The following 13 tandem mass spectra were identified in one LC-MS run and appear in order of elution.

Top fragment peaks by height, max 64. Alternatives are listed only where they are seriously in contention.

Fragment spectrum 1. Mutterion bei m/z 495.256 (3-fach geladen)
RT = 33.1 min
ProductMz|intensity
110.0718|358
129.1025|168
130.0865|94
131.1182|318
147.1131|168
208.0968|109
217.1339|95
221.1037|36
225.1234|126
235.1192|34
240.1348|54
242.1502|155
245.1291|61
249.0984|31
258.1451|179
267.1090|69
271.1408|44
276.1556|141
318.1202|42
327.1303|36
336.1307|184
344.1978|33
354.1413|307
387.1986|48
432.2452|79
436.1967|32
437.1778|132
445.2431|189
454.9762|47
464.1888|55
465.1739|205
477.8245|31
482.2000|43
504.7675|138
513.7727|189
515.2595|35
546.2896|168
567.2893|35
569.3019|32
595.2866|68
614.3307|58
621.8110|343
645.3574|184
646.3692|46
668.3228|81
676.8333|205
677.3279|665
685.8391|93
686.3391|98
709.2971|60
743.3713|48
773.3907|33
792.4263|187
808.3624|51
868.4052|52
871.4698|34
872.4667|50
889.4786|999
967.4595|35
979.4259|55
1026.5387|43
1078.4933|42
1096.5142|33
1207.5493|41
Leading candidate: LQSEHPFVNGVEK (high, 99%)
Modified residues: none
Interpreted peaks: {"110.07": "imm(H)", "129.10": "y1-H2O", "130.09": "y1-NH3", "147.11": "y1", "217.13": "int(PF-CO)", "225.12": "b2-NH3", "235.12": "int(HP)", "242.15": "b2", "245.13": "int(PF)", "249.10": "int(EH-H2O)", "258.15": "y2-H2O", "267.11": "int(EH)", "271.14": "int(VNG)", "276.16": "y2", "336.13": "int(SEH-H2O)", "344.20": "int(PFV)", "354.14": "int(SEH)", "432.25": "y4", "445.24": "y8^2", "482.20": "int(QSEH)", "504.77": "y9-H2O^2", "513.77": "y9^2", "515.26": "int(PFVNG)", "546.29": "y5", "567.29": "a5", "595.29": "b5", "614.33": "int(PFVNGV)", "621.81": "y11^2", "645.36": "y6", "676.83": "y12-H2O^2", "677.33": "y12-NH3^2", "685.84": "y12^2", "686.34": "y12^2 M+1", "792.43": "y7", "871.47": "y8-H2O", "889.48": "y8", "1026.54": "y9"}

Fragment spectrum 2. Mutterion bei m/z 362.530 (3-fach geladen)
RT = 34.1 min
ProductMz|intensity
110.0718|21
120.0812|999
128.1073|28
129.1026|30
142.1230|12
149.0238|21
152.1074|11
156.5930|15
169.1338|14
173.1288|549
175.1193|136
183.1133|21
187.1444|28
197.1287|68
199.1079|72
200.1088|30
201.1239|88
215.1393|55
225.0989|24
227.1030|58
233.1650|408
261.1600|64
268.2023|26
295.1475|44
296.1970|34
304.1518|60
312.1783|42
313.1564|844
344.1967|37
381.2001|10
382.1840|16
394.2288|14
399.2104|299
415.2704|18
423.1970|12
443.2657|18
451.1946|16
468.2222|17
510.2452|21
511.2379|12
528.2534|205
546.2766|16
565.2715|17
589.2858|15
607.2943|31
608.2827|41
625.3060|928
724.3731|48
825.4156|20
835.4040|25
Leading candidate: FLTVPESHR (high, 99%)
Modified residues: none
Interpreted peaks: {"110.07": "imm(H)", "120.08": "imm(F)", "156.59": "y2^2", "169.13": "int(VP-CO)", "173.13": "int(TV-CO)", "175.12": "y1", "183.11": "int(TV-H2O)", "187.14": "int(LT-CO)", "197.13": "int(VP)", "199.11": "int(PE-CO)", "200.11": "y3^2", "201.12": "int(TV)", "215.14": "int(LT)", "225.10": "int(SH)", "227.10": "int(PE)", "233.17": "a2", "261.16": "b2", "304.15": "y5-H2O^2", "312.18": "y2", "313.16": "y5^2", "344.20": "b3-H2O", "381.20": "y3-H2O", "382.18": "y3-NH3", "399.21": "y3", "443.27": "b4-H2O", "451.19": "int(PESH)", "510.25": "y4-H2O", "528.25": "y4", "607.29": "y5-H2O", "608.28": "y5-NH3", "625.31": "y5", "724.37": "y6", "825.42": "y7"}

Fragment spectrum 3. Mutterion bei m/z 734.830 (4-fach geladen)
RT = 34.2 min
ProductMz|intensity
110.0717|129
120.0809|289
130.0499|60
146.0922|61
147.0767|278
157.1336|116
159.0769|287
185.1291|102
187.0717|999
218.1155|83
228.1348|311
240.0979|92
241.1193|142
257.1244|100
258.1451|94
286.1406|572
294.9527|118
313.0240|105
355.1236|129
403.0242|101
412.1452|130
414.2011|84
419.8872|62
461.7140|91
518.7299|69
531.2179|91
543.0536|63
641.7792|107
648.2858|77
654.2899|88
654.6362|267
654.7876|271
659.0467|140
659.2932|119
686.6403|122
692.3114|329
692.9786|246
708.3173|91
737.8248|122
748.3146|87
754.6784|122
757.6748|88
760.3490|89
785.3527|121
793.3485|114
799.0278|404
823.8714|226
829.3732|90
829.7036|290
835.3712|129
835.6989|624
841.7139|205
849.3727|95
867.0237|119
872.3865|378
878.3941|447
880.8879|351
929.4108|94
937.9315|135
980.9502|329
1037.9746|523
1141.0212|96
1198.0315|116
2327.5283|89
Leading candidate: DAVQQDGFNSLNTAHATENHGTGNHTAQ as its M+1 isotope (fairly high, 90%)
Modified residues: none
Interpreted peaks: {"110.07": "imm(H)", "120.08": "imm(F)", "130.05": "y1-NH3", "147.08": "y1", "159.08": "a2", "187.07": "b2", "218.12": "y2", "228.13": "int(VQ)", "257.12": "int(QQ)", "258.15": "a3", "286.14": "b3", "414.20": "b4", "461.71": "y9^2", "518.73": "y10^2", "654.29": "y19^3", "692.31": "y20^3", "737.82": "y14^2", "760.35": "y22^3", "785.35": "y8", "823.87": "y16^2", "835.37": "b16^2", "872.39": "y17-NH3^2", "880.89": "y17^2", "980.95": "y19^2", "1037.97": "y20^2"}

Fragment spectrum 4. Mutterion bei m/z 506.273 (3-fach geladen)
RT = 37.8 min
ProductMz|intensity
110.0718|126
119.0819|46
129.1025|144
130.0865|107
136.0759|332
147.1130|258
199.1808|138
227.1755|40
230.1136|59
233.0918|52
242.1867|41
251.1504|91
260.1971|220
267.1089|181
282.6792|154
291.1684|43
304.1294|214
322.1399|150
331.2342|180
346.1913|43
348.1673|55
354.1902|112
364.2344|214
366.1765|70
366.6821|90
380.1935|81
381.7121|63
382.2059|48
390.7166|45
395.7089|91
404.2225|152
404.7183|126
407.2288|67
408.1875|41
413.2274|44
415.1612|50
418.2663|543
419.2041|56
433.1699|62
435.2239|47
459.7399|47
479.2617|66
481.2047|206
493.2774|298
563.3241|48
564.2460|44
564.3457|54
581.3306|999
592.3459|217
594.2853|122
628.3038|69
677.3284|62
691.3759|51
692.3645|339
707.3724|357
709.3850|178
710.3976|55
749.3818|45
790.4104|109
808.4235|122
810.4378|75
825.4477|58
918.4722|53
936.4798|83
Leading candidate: LLHEVDTQYSALK (high, 99%)
Modified residues: none
Interpreted peaks: {"110.07": "imm(H)", "129.10": "y1-H2O", "130.09": "y1-NH3", "136.08": "imm(Y)", "147.11": "y1", "199.18": "a2", "227.18": "b2", "230.11": "int(TQ)", "242.19": "y2-H2O", "251.15": "int(LH)", "260.20": "y2", "267.11": "int(HE)", "291.17": "y5^2", "304.13": "int(YSA-H2O)", "322.14": "int(YSA)", "331.23": "y3", "346.19": "y6-H2O^2", "348.17": "int(HEV-H2O)", "354.19": "b6^2", "364.23": "b3", "366.18": "int(HEV)", "380.19": "int(LHE)", "395.71": "b7-H2O^2", "404.72": "b7^2", "418.27": "y4", "435.22": "int(YSAL)", "459.74": "b8-H2O^2", "479.26": "int(LHEV)", "481.20": "int(HEVD)", "493.28": "b4", "563.32": "y5-H2O", "581.33": "y5", "592.35": "b5", "691.38": "y6-H2O", "692.36": "y6-NH3", "707.37": "b6", "709.39": "y6", "790.41": "b7-H2O", "808.42": "b7", "810.44": "y7", "918.47": "b8-H2O", "936.48": "b8"}

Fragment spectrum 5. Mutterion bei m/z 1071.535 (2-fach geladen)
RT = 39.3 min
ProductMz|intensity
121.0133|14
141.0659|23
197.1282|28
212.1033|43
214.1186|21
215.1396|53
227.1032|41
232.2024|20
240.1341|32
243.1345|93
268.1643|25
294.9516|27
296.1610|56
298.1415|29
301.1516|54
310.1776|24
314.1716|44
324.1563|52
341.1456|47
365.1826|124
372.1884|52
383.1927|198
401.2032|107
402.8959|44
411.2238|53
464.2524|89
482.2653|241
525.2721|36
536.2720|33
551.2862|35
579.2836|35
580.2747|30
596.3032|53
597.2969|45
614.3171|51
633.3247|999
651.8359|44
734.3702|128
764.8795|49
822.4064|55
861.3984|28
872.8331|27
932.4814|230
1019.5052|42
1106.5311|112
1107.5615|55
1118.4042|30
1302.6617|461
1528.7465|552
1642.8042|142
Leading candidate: ELASVNPEPVSSPTTPPEYK (high, 99%)
Modified residues: none
Interpreted peaks: {"197.13": "int(PV)", "212.10": "int(NP)", "214.12": "int(VN)", "215.14": "a2", "227.10": "int(PE)", "243.13": "b2", "296.16": "b3-H2O", "301.15": "int(SVN)", "310.18": "y2", "314.17": "b3", "324.16": "int(PEP)", "341.15": "int(NPE)", "372.19": "int(ASVN)", "383.19": "b4-H2O", "401.20": "b4", "482.27": "b5-H2O", "536.27": "y4", "596.30": "b6-H2O", "597.30": "b6-NH3", "614.32": "b6", "633.32": "y5", "651.84": "y12^2", "734.37": "y6", "764.88": "y14^2", "822.41": "b8-H2O", "932.48": "y8", "1019.51": "y9", "1106.53": "y10", "1302.66": "y12", "1528.75": "y14", "1642.80": "y15"}

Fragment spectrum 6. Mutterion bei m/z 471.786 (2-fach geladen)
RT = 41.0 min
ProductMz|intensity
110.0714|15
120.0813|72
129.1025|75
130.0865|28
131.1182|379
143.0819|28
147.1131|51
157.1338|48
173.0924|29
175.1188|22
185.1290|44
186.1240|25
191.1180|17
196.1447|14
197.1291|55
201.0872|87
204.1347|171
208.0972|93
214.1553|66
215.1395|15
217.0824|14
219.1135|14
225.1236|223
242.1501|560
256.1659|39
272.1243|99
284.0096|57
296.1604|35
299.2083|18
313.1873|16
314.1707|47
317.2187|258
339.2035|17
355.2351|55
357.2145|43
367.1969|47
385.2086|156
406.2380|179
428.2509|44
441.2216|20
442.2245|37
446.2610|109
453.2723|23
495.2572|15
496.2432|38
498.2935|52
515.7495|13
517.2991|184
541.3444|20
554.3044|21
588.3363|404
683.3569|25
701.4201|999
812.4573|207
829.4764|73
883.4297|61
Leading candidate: LQLAAELGK (high, 99%)
Modified residues: none
Interpreted peaks: {"129.10": "y1-H2O", "130.09": "y1-NH3", "143.08": "int(AA)", "147.11": "y1", "157.13": "int(LA-CO)", "173.09": "int(AE-CO)", "185.13": "int(LA)", "186.12": "y2-H2O", "201.09": "int(AE)", "204.13": "y2", "214.16": "a2", "225.12": "b2-NH3", "242.15": "b2", "256.17": "int(LAA)", "272.12": "int(AAE)", "296.16": "int(AEL-H2O)", "299.21": "y3-H2O", "313.19": "int(QLA)", "314.17": "int(AEL)", "317.22": "y3", "355.24": "b3", "385.21": "int(LAAE)", "406.24": "y8-H2O^2", "428.25": "y4-H2O", "446.26": "y4", "517.30": "y5", "588.34": "y6", "701.42": "y7", "812.46": "y8-NH3", "829.48": "y8"}

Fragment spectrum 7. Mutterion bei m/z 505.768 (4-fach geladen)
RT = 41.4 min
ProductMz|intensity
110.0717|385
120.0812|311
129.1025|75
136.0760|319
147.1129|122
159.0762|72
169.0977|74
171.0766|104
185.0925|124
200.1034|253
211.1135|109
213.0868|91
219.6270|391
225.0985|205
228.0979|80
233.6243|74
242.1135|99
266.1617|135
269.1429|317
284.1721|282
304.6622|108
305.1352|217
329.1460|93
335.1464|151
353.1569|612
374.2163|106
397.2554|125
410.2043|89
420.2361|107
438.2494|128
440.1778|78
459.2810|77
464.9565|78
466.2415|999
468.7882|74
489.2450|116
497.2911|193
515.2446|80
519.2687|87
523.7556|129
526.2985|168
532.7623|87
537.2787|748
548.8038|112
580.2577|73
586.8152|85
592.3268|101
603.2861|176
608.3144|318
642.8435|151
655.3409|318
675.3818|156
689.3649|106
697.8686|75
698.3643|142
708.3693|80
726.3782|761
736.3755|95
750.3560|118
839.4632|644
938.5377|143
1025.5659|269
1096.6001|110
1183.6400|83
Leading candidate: HSQIAAQTSASVLAEELHK (high, 99%)
Modified residues: none
Interpreted peaks: {"110.07": "imm(H)", "129.10": "y1-H2O", "147.11": "y1", "159.08": "int(SA)", "200.10": "int(AQ)", "225.10": "b2", "233.62": "b4^2", "266.16": "y2-H2O", "269.14": "b5^2", "284.17": "y2", "304.66": "b6^2", "335.15": "b3-H2O", "353.16": "b3", "397.26": "y3", "420.24": "y7^2", "438.25": "a4", "466.24": "b4", "489.25": "b10-H2O^2", "519.27": "b5-H2O", "526.30": "y4", "532.76": "b11-H2O^2", "537.28": "b5", "548.80": "y10^2", "608.31": "b6", "642.84": "y12^2", "655.34": "y5", "697.87": "y13-H2O^2", "698.36": "y13-NH3^2", "708.37": "y6-H2O", "726.38": "y6", "736.38": "b7", "839.46": "y7", "938.54": "y8", "1025.57": "y9", "1096.60": "y10", "1183.64": "y11"}

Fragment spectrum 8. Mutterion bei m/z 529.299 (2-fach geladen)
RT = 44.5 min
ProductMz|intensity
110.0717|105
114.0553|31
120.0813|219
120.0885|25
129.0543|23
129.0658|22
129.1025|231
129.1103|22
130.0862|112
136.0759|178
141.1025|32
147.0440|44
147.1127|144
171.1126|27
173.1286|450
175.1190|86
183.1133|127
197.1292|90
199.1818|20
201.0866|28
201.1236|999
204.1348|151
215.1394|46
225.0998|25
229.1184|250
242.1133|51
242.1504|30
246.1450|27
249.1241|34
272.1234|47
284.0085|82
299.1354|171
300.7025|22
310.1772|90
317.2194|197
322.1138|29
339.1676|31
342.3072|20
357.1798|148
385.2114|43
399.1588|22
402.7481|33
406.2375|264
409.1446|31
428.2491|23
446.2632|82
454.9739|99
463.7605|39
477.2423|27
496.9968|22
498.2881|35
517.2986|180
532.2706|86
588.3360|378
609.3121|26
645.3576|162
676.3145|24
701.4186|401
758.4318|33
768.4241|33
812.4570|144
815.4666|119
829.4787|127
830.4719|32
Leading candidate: DLQLAAELGK (high, 99%)
Modified residues: none
Interpreted peaks: {"129.10": "y1-H2O", "130.09": "y1-NH3", "147.11": "y1", "171.11": "int(LG)", "201.09": "int(AE)", "201.12": "a2", "204.13": "y2", "229.12": "b2", "242.15": "int(LQ)", "272.12": "int(AAE)", "317.22": "y3", "339.17": "b3-H2O", "357.18": "b3", "385.21": "int(LAAE)", "406.24": "y8-H2O^2", "428.25": "y4-H2O", "446.26": "y4", "517.30": "y5", "588.34": "y6", "701.42": "y7", "812.46": "y8-NH3", "829.48": "y8"}

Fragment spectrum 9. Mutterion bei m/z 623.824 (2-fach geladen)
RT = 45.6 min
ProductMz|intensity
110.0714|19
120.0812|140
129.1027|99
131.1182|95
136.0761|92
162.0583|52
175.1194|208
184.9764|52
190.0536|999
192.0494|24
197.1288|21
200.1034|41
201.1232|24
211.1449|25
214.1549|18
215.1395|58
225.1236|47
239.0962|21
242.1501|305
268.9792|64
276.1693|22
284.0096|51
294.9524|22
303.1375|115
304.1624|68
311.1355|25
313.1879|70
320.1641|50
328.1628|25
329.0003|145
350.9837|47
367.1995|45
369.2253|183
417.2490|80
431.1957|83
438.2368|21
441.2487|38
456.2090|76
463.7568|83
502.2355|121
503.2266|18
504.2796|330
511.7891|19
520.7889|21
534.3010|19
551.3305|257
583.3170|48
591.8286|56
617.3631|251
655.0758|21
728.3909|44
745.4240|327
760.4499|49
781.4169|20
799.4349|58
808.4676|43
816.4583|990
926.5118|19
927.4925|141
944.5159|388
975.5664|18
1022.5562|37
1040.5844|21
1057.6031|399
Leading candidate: [+42.0106]-M[+15.9949]LQAQLSLER (high, 99%)
Modified residues: acetylation on the N-terminus and oxidation on M1
Interpreted peaks: {"162.06": "a1", "175.12": "y1", "190.05": "b1", "200.10": "int(QA)", "201.12": "int(LS)", "214.15": "int(LQ-CO)", "242.15": "int(LQ)", "303.14": "b2", "304.16": "y2", "313.19": "int(LQA)", "328.16": "int(QAQ)", "367.20": "b3-CH4SO", "417.25": "y3", "431.20": "b3", "438.24": "b4-CH4SO", "441.25": "int(LQAQ)", "463.76": "y8-H2O^2", "502.24": "b4", "504.28": "y4", "520.79": "y9-NH3^2", "591.83": "prec-CH4SO^2", "617.36": "y5", "728.39": "y6-NH3", "745.42": "y6", "799.43": "y7-NH3", "816.46": "y7", "926.51": "y8-H2O", "927.49": "y8-NH3", "944.52": "y8", "1040.58": "y9-NH3", "1057.60": "y9"}

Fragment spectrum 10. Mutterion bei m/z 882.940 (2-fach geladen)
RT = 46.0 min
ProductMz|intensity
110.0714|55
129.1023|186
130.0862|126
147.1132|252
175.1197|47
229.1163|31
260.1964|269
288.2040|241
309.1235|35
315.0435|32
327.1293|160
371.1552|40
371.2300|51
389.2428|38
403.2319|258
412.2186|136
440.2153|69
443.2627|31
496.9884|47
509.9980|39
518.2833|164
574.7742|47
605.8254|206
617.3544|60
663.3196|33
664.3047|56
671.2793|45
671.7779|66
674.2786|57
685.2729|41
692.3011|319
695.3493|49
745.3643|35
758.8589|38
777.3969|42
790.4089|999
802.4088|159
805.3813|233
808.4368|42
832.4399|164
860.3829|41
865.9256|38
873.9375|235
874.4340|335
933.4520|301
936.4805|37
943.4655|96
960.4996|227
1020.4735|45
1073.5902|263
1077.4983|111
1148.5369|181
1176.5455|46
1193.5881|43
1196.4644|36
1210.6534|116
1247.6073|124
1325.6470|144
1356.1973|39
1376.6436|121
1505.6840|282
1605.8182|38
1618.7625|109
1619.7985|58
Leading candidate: [-17.0265]-QTNIDHLQSQVEELK (high, 99%)
Modified residues: cyclisation to pyroglutamate on the N-terminus
Interpreted peaks: {"110.07": "imm(H)", "129.10": "y1-H2O", "130.09": "y1-NH3", "147.11": "y1", "260.20": "y2", "309.12": "b3-H2O", "327.13": "b3", "371.23": "y3-H2O", "389.24": "y3", "412.22": "a4", "440.22": "b4", "518.28": "y4", "574.77": "b10^2", "605.83": "y10^2", "617.35": "y5", "664.30": "a6", "674.28": "b6-H2O", "692.30": "b6", "805.38": "b7", "832.44": "y7", "873.94": "prec-H2O^2", "874.43": "prec-NH3^2", "933.45": "b8", "943.47": "y8-NH3", "960.50": "y8", "1020.47": "b9", "1073.59": "y9", "1148.54": "b10", "1210.65": "y10", "1247.61": "b11", "1325.65": "y11", "1376.64": "b12", "1505.68": "b13", "1618.76": "b14"}

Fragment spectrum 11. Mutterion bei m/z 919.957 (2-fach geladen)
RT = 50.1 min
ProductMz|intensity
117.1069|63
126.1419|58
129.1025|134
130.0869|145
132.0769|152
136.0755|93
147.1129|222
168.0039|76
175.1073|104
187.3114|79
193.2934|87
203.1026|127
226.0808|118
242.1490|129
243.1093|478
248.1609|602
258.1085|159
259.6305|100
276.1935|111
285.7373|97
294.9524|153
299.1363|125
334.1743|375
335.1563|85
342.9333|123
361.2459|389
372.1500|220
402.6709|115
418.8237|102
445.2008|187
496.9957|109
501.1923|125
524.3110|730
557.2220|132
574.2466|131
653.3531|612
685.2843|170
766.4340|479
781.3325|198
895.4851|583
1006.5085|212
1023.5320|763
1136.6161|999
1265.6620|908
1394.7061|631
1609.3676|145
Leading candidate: TTNQEQ[+0.9840]LQEIEYLTK (high, 99%)
Modified residues: deamidation on Q6
Interpreted peaks: {"129.10": "y1-H2O", "130.09": "y1-NH3", "136.08": "imm(Y)", "147.11": "y1", "175.11": "a2", "203.10": "b2", "242.15": "int(LQ)", "243.11": "int(NQ)", "248.16": "y2", "258.11": "int(QE)", "299.14": "b3-H2O", "361.25": "y3", "372.15": "int(NQE)", "445.20": "b4", "501.19": "int(NQEQ[+0.9840])", "524.31": "y4", "557.22": "b5-NH3", "574.25": "b5", "653.35": "y5", "685.28": "b6-H2O", "766.43": "y6", "895.49": "y7", "1006.51": "y8-NH3", "1023.53": "y8", "1136.62": "y9", "1265.66": "y10", "1394.71": "y11"}

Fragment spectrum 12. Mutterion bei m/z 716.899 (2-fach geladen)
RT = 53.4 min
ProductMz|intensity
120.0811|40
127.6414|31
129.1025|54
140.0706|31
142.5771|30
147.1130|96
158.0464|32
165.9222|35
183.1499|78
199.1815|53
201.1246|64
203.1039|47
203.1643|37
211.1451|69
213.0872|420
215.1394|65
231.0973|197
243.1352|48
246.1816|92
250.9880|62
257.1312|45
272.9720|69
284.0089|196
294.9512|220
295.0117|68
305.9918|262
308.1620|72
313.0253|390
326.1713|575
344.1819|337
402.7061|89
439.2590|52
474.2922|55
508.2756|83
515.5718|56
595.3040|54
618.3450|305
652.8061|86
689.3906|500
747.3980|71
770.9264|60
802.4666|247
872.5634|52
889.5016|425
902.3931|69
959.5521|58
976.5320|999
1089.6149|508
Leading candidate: ETILSSLAGSDIVK (high, 99%)
Modified residues: none
Interpreted peaks: {"129.10": "y1-H2O", "147.11": "y1", "201.12": "int(LS)", "203.10": "a2", "213.09": "b2-H2O", "215.14": "int(TI)", "231.10": "b2", "246.18": "y2", "326.17": "b3-H2O", "344.18": "b3", "439.26": "b4-H2O", "474.29": "y4", "618.35": "y6", "802.47": "y8", "889.50": "y9", "976.53": "y10", "1089.61": "y11"}

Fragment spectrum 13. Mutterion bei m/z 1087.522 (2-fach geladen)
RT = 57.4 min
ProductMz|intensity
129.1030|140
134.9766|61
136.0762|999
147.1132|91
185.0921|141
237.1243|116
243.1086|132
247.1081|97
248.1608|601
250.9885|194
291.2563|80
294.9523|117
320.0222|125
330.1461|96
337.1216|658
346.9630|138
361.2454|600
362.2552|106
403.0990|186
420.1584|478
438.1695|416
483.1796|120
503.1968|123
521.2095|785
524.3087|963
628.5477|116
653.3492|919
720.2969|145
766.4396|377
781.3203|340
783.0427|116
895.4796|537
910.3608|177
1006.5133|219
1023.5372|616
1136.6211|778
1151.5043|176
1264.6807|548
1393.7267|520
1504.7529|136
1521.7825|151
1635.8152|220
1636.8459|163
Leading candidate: [+42.0106]-MYTTNQEQLQEIEYLTK (high, 99%)
Modified residues: acetylation on the N-terminus
Interpreted peaks: {"129.10": "y1-H2O", "136.08": "imm(Y)", "147.11": "y1", "243.11": "int(NQ)", "248.16": "y2", "337.12": "b2", "361.25": "y3", "420.16": "b3-H2O", "438.17": "b3", "521.21": "b4-H2O", "524.31": "y4", "653.35": "y5", "766.44": "y6", "781.32": "b6", "895.48": "y7", "910.36": "b7", "1006.51": "y8-NH3", "1023.54": "y8", "1136.62": "y9", "1151.50": "b9", "1264.68": "y10", "1393.73": "y11", "1504.75": "y12-NH3", "1521.78": "y12", "1635.82": "y13"}

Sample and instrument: Source organism: Homo sapiens. Peptide fragmentation: HCD.